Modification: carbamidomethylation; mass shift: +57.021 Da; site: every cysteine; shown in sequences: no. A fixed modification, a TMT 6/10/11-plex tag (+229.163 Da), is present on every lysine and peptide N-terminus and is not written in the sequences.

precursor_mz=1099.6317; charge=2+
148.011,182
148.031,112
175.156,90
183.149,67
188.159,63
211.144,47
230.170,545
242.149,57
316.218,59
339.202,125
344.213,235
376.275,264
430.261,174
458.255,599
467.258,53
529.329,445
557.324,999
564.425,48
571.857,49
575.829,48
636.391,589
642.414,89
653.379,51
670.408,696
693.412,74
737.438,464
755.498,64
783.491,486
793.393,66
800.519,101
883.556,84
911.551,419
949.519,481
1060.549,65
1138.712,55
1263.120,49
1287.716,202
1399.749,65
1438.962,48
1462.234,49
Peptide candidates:
1) NNVILQPLQPDTPYK (confident)
Modified residues: only the fixed ones; Elemental formula: C95[13C]8H166N22[15N]2O28; Calculated mass: 2197.2512 Da; Bond coverage: 10 of 14; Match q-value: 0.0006; Taxon: Mus musculus; Measured neutral mass: 2197.249 Da
Matched peaks:
148.011,182 "unknown"
148.031,112 "unknown"
175.156,90 "unknown"
183.149,67 "PL-28 internal"
188.159,63 "unknown"
211.144,47 "PL internal"
230.170,545 "intact tag"
242.149,57 "LQ internal"
316.218,59 "a1"
339.202,125 "LQP internal"
344.213,235 "b1"
376.275,264 "y1"
430.261,174 "a2"
458.255,599 "b2"
467.258,53 "QPLQ internal"
529.329,445 "a3"
557.324,999 "b3"
564.425,48 "unknown"
571.857,49 "unknown"
575.829,48 "unknown"
636.391,589 "y3"
642.414,89 "a4"
653.379,51 "b4-17"
670.408,696 "b4"
693.412,74 "unknown"
737.438,464 "y4"
755.498,64 "a5"
783.491,486 "b5"
793.393,66 "unknown"
800.519,101 "unknown"
883.556,84 "a6"
911.551,419 "b6"
949.519,481 "y6"
1060.549,65 "y7-17"
1138.712,55 "unknown"
1263.120,49 "unknown"
1287.716,202 "y9"
1399.749,65 "unknown"
1438.962,48 "unknown"
1462.234,49 "unknown"

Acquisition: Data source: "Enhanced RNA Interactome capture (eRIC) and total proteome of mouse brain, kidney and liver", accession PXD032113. Organism of origin: Mus musculus. Digestion: trypsin. The instrument used was Orbitrap Fusion Lumos.